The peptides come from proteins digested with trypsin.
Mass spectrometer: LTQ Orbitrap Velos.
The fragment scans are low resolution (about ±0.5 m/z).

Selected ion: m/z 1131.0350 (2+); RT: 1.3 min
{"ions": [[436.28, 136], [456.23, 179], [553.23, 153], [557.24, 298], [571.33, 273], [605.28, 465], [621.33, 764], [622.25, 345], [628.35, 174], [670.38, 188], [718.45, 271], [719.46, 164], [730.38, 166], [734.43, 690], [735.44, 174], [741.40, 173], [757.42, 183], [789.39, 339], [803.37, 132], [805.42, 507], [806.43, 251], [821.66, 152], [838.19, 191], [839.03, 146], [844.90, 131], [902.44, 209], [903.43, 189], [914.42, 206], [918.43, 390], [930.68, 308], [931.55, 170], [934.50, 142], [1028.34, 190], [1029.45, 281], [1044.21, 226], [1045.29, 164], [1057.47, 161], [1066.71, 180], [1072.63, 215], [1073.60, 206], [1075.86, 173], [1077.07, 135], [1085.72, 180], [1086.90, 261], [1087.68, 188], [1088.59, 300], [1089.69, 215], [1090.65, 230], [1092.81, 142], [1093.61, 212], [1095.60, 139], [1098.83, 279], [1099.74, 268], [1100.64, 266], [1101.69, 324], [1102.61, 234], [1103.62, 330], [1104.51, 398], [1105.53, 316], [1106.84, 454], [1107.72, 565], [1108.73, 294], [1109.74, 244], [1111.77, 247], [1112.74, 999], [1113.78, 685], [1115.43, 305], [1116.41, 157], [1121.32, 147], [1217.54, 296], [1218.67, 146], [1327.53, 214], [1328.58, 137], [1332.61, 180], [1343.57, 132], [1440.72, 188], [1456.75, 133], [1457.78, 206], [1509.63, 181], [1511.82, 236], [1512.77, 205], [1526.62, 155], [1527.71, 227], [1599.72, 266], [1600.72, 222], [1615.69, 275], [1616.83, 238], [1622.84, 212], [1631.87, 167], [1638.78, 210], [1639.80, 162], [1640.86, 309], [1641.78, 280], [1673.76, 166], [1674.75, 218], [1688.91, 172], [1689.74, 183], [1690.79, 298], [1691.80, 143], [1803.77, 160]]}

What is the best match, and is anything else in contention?
GDVLADGP(ox)STDLGELALGQNM(ox)R
Estimated probability: 85%

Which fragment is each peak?
* 621.33 = y5
* 734.43 = y6
* 805.42 = y7
* 1104.51 = y10
* 918.43 = y8
* 622.25 = y5 13C
* 1105.53 = y10 13C
* 1640.86 = b17
* 1690.79 = y16
* 1217.54 = y11
* 1641.78 = b17 13C
* 571.33 = b6
* 806.43 = y7 13C
* 1527.71 = b16
* 1622.84 = b17-H2O
* 1509.63 = b16-H2O
* 1332.61 = y12
* 456.23 = b5
* 628.35 = b7
* 735.44 = y6 13C
* 741.40 = b8
* 1673.76 = y16-NH3
* 553.23 = b6-H2O
* 1218.67 = y11 13C
* 1691.80 = y16 13C
* 436.28 = y3
* 1456.75 = b15
* 1343.57 = b14

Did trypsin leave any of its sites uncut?
None present.